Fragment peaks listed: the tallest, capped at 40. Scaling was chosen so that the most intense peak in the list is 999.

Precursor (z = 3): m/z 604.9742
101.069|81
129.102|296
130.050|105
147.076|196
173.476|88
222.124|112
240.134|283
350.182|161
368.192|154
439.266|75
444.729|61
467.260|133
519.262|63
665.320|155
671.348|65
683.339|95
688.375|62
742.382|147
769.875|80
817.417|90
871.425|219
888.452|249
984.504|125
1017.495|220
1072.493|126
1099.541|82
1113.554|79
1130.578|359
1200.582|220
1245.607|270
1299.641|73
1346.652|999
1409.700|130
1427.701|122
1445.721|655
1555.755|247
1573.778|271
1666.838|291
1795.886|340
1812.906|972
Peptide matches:
#1 [Gln->pyro-Glu]-QKQVTDLEAEREQKQ, 99%
Calculated monoisotopic mass: 1811.9014 Da
Explained intensity: 77%
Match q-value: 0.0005
Source protein: TNFAIP3-interacting protein 1 (TNIP1, Q15025)
Precursor neutral mass: 1811.901 Da
Fragment assignments:
  147.08 y1
  688.38 y5
  817.42 y6
  888.45 y7
  444.73 y7^2
  1017.50 y8
  1130.58 y9
  1245.61 y10
  1346.65 y11
  1445.72 y12
  1573.78 y13
  240.13 b2
  368.19 b3
  467.26 b4
  683.34 b6
  769.88 b13^2
  1666.84 b14
  130.05 y1-NH3
  671.35 y5-NH3
  871.43 y7-NH3
  1113.55 y9-NH3
  1427.70 y12-H2O
  222.12 b2-H2O
  350.18 b3-H2O
  665.32 b6-H2O
  439.27 a4
  1812.91 prec
  101.07 imm Q

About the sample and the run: Sample species: Homo sapiens. Recorded for this sample: material: B lymphoblastoid cells (EBV-transformed), HLA-DQ8 immunopurified peptides; extract: anti-HLA-DQ immunoaffinity, acid elution. Sample preparation did not include digestion with a protease. Data were collected on Orbitrap Fusion.